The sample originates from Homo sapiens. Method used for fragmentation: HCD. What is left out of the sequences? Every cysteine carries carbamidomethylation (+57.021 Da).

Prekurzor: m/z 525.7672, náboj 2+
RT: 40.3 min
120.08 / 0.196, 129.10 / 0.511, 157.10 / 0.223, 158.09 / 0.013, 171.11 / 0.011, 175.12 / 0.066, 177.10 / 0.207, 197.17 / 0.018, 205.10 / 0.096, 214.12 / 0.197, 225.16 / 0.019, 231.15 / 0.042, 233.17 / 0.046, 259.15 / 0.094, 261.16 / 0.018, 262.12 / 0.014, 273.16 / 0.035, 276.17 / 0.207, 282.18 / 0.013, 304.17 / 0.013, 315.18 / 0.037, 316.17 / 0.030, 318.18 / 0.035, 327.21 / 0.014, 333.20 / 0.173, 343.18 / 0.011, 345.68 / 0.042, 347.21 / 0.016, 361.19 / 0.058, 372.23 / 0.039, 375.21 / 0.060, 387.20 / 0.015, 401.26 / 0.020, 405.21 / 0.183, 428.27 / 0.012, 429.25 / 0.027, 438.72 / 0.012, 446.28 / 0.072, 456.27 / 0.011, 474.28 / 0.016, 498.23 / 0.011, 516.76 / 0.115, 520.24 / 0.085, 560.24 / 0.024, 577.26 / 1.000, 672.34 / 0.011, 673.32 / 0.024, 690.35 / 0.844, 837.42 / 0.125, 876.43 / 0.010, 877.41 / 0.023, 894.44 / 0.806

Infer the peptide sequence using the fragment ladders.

For the precursor at m/z 525.7672 in charge state 2+, the neutral mass is 1049.520 Da.

y series | from C-terminus | start H2O + H+ (19.018):
y1 175.12: +156.10 = R
y2 276.17: +101.05 = T
y3 405.21: +129.04 = E
y4 520.24: +115.03 = D
y5 577.26: +57.02 = G
y6 690.35: +113.09 = L/I
y7 837.42: +147.07 = F
y8 894.44: +57.02 = G
Between the last y ion and the whole peptide (MH+): 156.09 = a mass that would fit R, or G + V

From the N-terminus, the b series, with one proton (1.007) as its origin:
b ion 157.10: +156.09 = a mass that would fit R, or G + V
b ion 214.12: +57.02 = G
b ion 361.19: +147.07 = F
b ion 474.28: +113.09 = L/I

The steps fix {156.09}GFLGDETR, where a mass stands for residues that they leave open. Each L may be isoleucine.

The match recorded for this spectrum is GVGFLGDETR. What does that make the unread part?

The gap of 156.09 is GV, calculated 156.090.
Its calculated mass is 1049.514 Da, and the precursor gives 1049.520.

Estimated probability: 99%
Peak labels: 577.26 -> y5 | 690.35 -> y6 | 894.44 -> y8 | 129.10 -> a2 | 157.10 -> b2 | 177.10 -> internal-GF-CO | 276.17 -> y2 | 214.12 -> b3 | 120.08 -> imm. F | 405.21 -> y3 | 333.20 -> a4 | 837.42 -> y7 | 516.76 -> prec-H2O++ | 205.10 -> internal-GF | 259.15 -> y2-NH3 | 520.24 -> y4 | 446.28 -> a5 | 175.12 -> y1 | 375.21 -> internal-GFLG | 361.19 -> b4 | 233.17 -> internal-FL-CO | 345.68 -> y6++ | 318.18 -> internal-GFL | 560.24 -> y5-NH3 | 673.32 -> y6-NH3 | 877.41 -> y8-NH3 | 261.16 -> internal-FL | 474.28 -> b5 | 387.20 -> y3-H2O | 304.17 -> internal-VGF | 158.09 -> y1-NH3 | 438.72 -> y8-H2O++ | 343.18 -> b4-H2O | 456.27 -> b5-H2O | 171.11 -> internal-LG | 672.34 -> y6-H2O | 876.43 -> y8-H2O